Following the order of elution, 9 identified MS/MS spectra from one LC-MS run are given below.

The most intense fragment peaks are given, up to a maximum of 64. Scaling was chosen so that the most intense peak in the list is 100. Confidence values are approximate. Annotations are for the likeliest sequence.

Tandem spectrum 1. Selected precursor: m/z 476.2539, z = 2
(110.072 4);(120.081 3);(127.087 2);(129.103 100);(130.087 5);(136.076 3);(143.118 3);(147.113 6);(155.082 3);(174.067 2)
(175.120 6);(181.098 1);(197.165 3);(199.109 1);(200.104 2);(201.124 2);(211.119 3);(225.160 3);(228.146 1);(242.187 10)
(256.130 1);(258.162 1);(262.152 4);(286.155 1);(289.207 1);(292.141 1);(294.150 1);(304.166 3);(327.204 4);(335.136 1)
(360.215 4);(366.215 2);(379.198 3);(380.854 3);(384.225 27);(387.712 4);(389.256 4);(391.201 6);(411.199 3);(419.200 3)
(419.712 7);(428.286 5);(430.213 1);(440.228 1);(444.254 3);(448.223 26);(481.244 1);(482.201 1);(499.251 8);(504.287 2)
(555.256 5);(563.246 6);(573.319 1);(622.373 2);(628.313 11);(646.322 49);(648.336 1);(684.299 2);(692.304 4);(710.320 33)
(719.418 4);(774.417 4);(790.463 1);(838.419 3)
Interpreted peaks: 129.103 is y1-H2O; 646.322 is y6-CH4SO; 710.320 is y6; 384.225 is y4-CH4SO; 448.223 is y4; 242.187 is b2; 499.251 is y5-CH4SO; 419.712 is y7^2; 147.113 is y1; 563.246 is y5; 391.201 is y3; 130.087 is y1-NH3; 387.712 is y7-CH4SO^2; 692.304 is y6-H2O; 389.256 is b3; 774.417 is y7-CH4SO; 327.204 is y3-CH4SO; 120.081 is Imm-F; 225.160 is b2-NH3; 444.254 is prec-CH4SO^2; 838.419 is y7; 411.199 is y7-NH3^2; 504.287 is b4; 430.213 is y4-H2O; 294.150 is y2
Ranked matches: {"LKFDGPM(ox)K": "confident, 99%"}
Molecular formula: C43H70N10O12S
Observed mass: 950.493 Da

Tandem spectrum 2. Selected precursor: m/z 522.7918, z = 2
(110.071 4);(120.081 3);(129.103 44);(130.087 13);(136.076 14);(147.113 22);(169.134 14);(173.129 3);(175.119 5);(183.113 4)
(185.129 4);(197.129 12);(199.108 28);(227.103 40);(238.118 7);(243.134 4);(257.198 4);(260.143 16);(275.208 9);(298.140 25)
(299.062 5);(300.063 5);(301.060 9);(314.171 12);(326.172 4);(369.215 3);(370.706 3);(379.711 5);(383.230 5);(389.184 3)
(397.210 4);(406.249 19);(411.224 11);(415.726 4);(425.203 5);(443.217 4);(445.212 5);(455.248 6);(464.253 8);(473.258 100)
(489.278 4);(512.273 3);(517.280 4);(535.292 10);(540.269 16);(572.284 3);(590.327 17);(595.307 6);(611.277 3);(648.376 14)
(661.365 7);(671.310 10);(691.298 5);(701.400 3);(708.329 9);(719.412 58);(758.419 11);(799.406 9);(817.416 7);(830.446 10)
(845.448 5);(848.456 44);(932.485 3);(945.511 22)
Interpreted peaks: 473.258 is y8^2; 719.412 is y6; 129.103 is y1-H2O; 848.456 is y7; 227.103 is int PE; 199.108 is int PE-CO; 298.140 is int PEA; 147.113 is y1; 945.511 is y8; 406.249 is y3; 540.269 is int PEALE; 260.143 is int MK; 169.134 is a2; 648.376 is y5; 130.087 is y1-NH3; 197.129 is b2; 314.171 is int EAL; 411.224 is int PEAL; 535.292 is y4; 830.446 is y7-H2O; 671.310 is int PEALEM; 275.208 is y2; 464.253 is y8-H2O^2; 445.212 is int ALEM; 243.134 is int LE; 185.129 is int AL; 415.726 is y7-H2O^2; 517.280 is y4-H2O; 397.210 is b4; 443.217 is int EALE; 257.198 is y2-H2O; 326.172 is b3; 701.400 is y6-H2O; 389.184 is int EMK; 369.215 is a4
Ranked matches: {"VPEALEMKK": "confident, 99%"}
Molecular formula: C46H81N11O14S
Observed mass: 1043.569 Da

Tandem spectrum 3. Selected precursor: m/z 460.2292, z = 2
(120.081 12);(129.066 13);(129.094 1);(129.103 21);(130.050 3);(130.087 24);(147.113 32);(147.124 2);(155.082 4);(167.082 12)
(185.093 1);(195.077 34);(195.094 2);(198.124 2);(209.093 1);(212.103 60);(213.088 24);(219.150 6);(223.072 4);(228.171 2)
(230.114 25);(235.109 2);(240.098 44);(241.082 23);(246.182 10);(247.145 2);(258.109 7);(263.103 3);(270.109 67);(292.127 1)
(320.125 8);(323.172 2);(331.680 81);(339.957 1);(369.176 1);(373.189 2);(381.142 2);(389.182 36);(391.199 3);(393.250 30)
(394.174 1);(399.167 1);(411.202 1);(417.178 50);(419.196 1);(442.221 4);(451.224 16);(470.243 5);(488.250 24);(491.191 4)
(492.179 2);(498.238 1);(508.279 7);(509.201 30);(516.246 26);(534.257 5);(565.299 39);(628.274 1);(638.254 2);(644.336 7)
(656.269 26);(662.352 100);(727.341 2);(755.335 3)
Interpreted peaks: 662.352 is y6; 331.680 is y6^2; 270.109 is int PGD; 417.178 is int PGDF; 240.098 is b2-H2O; 565.299 is y5; 147.113 is y1; 509.201 is b5-H2O; 393.250 is y3; 656.269 is b6-H2O; 516.246 is int PGDFV; 230.114 is a2; 130.087 is y1-NH3; 241.082 is b2-NH3; 129.103 is y1-H2O; 451.224 is prec-H2O^2; 120.081 is Imm-F; 246.182 is y2; 320.125 is int GDF; 644.336 is y6-H2O; 258.109 is b2; 508.279 is y4; 219.150 is int FV-CO; 155.082 is int PG; 755.335 is b7-H2O; 263.103 is int DF; 235.109 is int DF-CO; 247.145 is int FV; 228.171 is y2-H2O; 419.196 is int GDFV; 394.174 is b4-H2O
Ranked matches: {"QEPGDFVK": "confident, 99%"}
Molecular formula: C41H62N10O14
Observed mass: 918.444 Da

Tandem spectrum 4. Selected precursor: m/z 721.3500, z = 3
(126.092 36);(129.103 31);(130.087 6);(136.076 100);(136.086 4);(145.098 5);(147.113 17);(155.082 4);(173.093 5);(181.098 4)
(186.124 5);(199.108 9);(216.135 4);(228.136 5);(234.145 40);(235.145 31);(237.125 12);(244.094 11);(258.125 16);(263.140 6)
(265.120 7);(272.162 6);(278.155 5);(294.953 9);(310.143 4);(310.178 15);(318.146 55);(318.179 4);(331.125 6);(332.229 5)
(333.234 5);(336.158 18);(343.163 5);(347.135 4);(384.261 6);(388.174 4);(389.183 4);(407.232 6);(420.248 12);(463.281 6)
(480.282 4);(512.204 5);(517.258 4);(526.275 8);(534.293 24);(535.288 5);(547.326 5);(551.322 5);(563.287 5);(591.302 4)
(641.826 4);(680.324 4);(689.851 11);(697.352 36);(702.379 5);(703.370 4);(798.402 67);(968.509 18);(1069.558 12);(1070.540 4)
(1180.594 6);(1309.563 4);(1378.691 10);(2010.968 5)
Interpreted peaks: 136.076 is Imm-Y; 798.402 is y7; 318.146 is b3-H2O; 234.145 is y2; 697.352 is y6; 235.145 is int YV-CO; 129.103 is y1-H2O; 534.293 is y5; 336.158 is b3; 147.113 is y1; 420.248 is y4; 237.125 is int TY-CO; 244.094 is int QD; 199.108 is int PT; 265.120 is int TY; 130.087 is y1-NH3; 263.140 is int YV; 331.125 is int QDS; 228.136 is int VQ; 563.287 is b5; 535.288 is a5; 145.098 is a2; 173.093 is b2; 343.163 is int VQD; 181.098 is int PT-H2O; 155.082 is b2-H2O; 517.258 is y5-NH3; 216.135 is y2-H2O; 591.302 is y10-H2O^2; 680.324 is y6-NH3; 1070.540 is y9; 641.826 is y11-H2O^2
Ranked matches: {"ATYVQDSPTETK(carb)TYNSVSK": "confident, 99%"}
Molecular formula: C92H144N24O36
Observed mass: 2161.028 Da

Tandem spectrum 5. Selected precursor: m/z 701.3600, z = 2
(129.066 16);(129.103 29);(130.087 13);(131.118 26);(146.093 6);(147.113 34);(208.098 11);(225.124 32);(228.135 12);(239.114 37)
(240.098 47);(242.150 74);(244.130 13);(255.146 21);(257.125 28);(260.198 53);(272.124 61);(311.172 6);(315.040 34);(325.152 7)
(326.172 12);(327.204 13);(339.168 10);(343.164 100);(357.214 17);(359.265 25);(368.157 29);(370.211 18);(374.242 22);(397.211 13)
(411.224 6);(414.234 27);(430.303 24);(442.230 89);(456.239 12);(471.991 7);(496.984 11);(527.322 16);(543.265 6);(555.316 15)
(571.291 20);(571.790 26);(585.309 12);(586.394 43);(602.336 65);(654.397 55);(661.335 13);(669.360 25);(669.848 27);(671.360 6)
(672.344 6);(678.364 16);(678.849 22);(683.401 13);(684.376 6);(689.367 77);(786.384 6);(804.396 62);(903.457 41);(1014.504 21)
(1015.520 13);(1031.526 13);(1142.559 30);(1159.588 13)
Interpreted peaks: 343.164 is int QVD; 689.367 is y6; 242.150 is b2; 602.336 is y5; 804.396 is y7; 260.198 is y2; 903.457 is y8; 147.113 is y1; 225.124 is b2-NH3; 1142.559 is y10-NH3; 129.103 is y1-H2O; 571.790 is y10-NH3^2; 374.242 is y3; 1014.504 is y9-NH3; 571.291 is y10-H2O^2; 370.211 is b3; 357.214 is y3-NH3; 1159.588 is y10; 130.087 is y1-NH3; 1031.526 is y9; 585.309 is y5-NH3; 786.384 is y7-H2O; 671.360 is y6-H2O; 672.344 is y6-NH3
Ranked matches: {"IQQQVDSPMNLK via the M+1 peak": "fairly confident, 90%"}
Molecular formula: C59H101N17O20S
Observed mass: 1400.705 Da (M+1 peak)

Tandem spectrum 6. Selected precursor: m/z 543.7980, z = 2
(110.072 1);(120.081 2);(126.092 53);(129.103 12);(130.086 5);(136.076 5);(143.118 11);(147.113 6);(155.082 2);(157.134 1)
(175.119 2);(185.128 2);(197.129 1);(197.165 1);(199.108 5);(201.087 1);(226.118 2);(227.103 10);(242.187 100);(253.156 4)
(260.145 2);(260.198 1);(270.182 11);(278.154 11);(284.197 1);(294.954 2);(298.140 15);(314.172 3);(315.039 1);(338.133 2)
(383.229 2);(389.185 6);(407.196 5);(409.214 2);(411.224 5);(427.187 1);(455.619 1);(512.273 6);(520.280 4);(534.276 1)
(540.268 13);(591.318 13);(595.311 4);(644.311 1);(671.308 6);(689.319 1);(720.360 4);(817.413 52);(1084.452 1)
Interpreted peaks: 242.187 is a2; 817.413 is y7; 298.140 is int PEA; 591.318 is y5; 540.268 is int PEALE; 129.103 is y1-H2O; 143.118 is a1; 278.154 is y2; 270.182 is b2; 227.103 is int PE; 147.113 is y1; 389.185 is y3-H2O; 671.308 is int PEALEM; 407.196 is y3; 411.224 is int PEAL; 130.086 is y1-NH3; 199.108 is int PE-CO; 253.156 is b2-NH3; 520.280 is y4; 720.360 is y6; 314.172 is int EAL; 409.214 is y7^2; 185.128 is int AL; 260.145 is y2-H2O; 201.087 is int EA; 157.134 is int AL-CO; 197.129 is int VP
Ranked matches: {"(ac)-KVPEALEMK": "fairly confident, 90%", "K(ac)VPEALEMK": "doubtful, 5%"}
Molecular formula: C48H83N11O15S
Observed mass: 1085.581 Da

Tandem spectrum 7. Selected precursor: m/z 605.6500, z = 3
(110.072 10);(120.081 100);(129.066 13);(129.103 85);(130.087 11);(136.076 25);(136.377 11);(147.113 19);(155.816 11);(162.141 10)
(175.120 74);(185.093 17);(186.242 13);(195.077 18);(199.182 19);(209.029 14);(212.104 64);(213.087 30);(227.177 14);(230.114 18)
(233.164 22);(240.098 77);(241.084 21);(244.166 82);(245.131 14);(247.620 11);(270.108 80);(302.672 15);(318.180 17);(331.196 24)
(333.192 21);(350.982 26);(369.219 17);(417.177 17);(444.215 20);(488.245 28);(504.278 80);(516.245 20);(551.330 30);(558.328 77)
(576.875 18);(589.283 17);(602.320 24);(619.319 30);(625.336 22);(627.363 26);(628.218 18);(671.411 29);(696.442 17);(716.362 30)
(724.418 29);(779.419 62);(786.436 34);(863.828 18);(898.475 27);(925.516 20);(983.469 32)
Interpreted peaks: 120.081 is Imm-F; 129.103 is y1-H2O; 244.166 is y2; 270.108 is int PGD; 240.098 is b2-H2O; 558.328 is y6; 779.419 is y15^2; 786.436 is y8; 671.411 is y7; 331.196 is y3; 241.084 is b2-NH3; 516.245 is int PGDFV; 147.113 is y1; 230.114 is a2; 417.177 is int PGDF; 130.087 is y1-NH3
Ranked matches: {"QEPGDFVKQDIGGLSPK": "fairly confident, 90%"}
Molecular formula: C80H127N21O27
Observed mass: 1813.928 Da

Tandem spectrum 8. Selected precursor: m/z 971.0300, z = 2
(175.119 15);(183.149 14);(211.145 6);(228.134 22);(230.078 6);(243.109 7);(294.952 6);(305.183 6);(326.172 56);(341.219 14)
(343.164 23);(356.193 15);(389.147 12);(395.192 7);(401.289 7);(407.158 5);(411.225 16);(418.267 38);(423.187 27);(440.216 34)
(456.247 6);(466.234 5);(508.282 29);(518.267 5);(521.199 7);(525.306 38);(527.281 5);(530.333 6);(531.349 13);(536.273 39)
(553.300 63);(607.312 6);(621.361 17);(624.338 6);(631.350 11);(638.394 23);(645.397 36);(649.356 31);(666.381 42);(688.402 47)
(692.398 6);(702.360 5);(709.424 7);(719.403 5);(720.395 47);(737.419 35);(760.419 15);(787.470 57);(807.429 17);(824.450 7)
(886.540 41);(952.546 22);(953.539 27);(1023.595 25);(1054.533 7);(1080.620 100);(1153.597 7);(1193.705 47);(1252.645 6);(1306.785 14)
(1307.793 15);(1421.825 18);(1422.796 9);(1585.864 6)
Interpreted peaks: 1080.620 is y10; 787.470 is y7; 1193.705 is y11; 688.402 is y6; 886.540 is y8; 1023.595 is y9; 228.134 is b2; 1421.825 is y13; 356.193 is b3; 1307.793 is y12 13C; 175.119 is y1; 1306.785 is y12; 401.289 is y3; 521.199 is int NQYD; 1153.597 is b10; 1054.533 is b9; 530.333 is y4; 407.158 is int QYD
Ranked matches: {"LNQYDLLGHVVGTEIIR via the M+1 peak": "fairly confident, 90%"}
Molecular formula: C87H142N24O26
Observed mass: 1940.045 Da (M+1 peak)

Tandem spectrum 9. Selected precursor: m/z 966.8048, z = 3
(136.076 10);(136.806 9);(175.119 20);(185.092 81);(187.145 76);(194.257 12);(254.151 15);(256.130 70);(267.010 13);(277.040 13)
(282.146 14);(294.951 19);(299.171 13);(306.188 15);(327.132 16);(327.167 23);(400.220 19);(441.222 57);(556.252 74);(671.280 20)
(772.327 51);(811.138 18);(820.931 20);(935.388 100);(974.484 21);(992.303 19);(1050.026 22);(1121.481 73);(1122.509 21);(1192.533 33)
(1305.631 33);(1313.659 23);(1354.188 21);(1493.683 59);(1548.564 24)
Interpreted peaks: 935.388 is y7; 187.145 is a2; 556.252 is y4; 1121.481 is y9; 1493.683 is y13; 441.222 is y3; 772.327 is y6; 1192.533 is y10; 1305.631 is y11; 671.280 is y5; 175.119 is y1; 400.220 is b4; 327.132 is y5-H2O^2; 299.171 is int LQG; 136.076 is Imm-Y
Ranked matches: {"TLQGIGSSFSSVAGLGMLASVYTDDHER": "fairly confident, 90%"}
Molecular formula: C124H196N34O44S
Observed mass: 2897.393 Da

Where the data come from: Organism of origin: Homo sapiens. The digesting enzyme was trypsin. The experiment used HCD for fragmentation.